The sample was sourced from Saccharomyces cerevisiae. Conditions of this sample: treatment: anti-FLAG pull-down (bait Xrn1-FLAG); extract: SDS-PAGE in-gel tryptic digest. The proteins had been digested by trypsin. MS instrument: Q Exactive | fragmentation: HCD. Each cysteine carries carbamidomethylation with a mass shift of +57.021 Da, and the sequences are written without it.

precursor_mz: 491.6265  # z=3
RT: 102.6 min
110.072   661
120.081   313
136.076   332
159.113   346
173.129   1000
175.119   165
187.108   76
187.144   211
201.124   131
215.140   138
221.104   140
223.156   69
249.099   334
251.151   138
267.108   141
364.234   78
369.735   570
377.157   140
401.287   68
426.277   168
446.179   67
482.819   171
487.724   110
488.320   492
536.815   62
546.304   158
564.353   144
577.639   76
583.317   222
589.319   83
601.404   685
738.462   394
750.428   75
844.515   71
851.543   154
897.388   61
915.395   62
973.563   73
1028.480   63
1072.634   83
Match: SVTIVELEDVLKK, 90%
Chemical formula: C66H117N15O22; Mass error: +5.4 ppm; Intensity explained: 8%; Bond coverage: 4 of 12; From protein: tRNA (34-2'-O)-methyltransferase regulator RTT10 (RTT10, Q08924); Residues: 68-80; Precursor neutral mass: 1471.858 Da; Order not shown by the fragments: S1-V2, T3-I4, L7-K13
Fragment annotation: 159.11: a2 | 187.11: b2 | 536.82: y9++ | 844.52: y7 | 973.56: y8 | 1072.63: y9